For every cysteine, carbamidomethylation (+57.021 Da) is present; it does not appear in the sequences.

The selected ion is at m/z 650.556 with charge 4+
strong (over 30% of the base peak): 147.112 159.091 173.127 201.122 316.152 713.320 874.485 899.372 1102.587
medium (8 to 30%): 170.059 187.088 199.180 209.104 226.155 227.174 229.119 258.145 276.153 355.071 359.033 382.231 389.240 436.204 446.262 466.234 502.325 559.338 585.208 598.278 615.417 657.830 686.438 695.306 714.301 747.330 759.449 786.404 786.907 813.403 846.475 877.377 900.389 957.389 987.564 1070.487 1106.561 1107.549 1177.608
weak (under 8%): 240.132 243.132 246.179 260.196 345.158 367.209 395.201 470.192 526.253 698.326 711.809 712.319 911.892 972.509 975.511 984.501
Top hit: KPEQDDWESGLHAMECALLLEK, very likely
Modified residues: only the fixed ones; Chemical formula: C112H175N29O38S2; Monoisotopic mass: 2598.2094 Da; Bond coverage: 16 of 21; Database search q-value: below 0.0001; From protein: Ferritin, mitochondrial (FTMT, Q8N4E7); Residues: 147-168; Taxon: Homo sapiens; Observed mass: 2598.195 Da
Peak assignments: y(1) (147.11), immonium W (159.09), LL-28 internal (199.18), HA internal (209.10), b(2) (226.16), LL internal (227.17), LE internal (243.13), y(2)-18 (258.15), y(2) (276.15), CAL internal (345.16), y(3) (389.24), SGLH internal (395.20), b(4)-17 (466.23), y(4) (502.33), b(5) (598.28), y(5) (615.42), y(11)(2+) (657.83), y(6) (686.44), b(6)-18 (695.31), b(12)(2+) (711.81), b(6) (713.32), b(13)(2+) (747.33), y(14)(2+) (786.40), y(14)(2+) M+1 (786.91), y(7) (846.48), b(15)(2+) (877.38), b(7) (899.37), b(16)(2+) (957.39), y(8) (975.51), y(9) (1106.56), y(10) (1177.61)

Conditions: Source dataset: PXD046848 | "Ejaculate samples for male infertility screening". The sample was prepared from Homo sapiens. The study compares the proteome of whole ejaculate with the proteomes of seminal plasma and spermatozoa separated from the same ejaculate. The aim is to judge whether ejaculate can serve as a simple specimen for protein markers of male fertility. Semen came from three healthy normozoospermic fertile donors; each fraction was measured by label-free shotgun proteomics with technical replicate injections. Sample conditions: material: spermatozoa; clinical group: healthy normozoospermic fertile. Protease for the digest: trypsin. For these measurements the instrument was Q Exactive HF.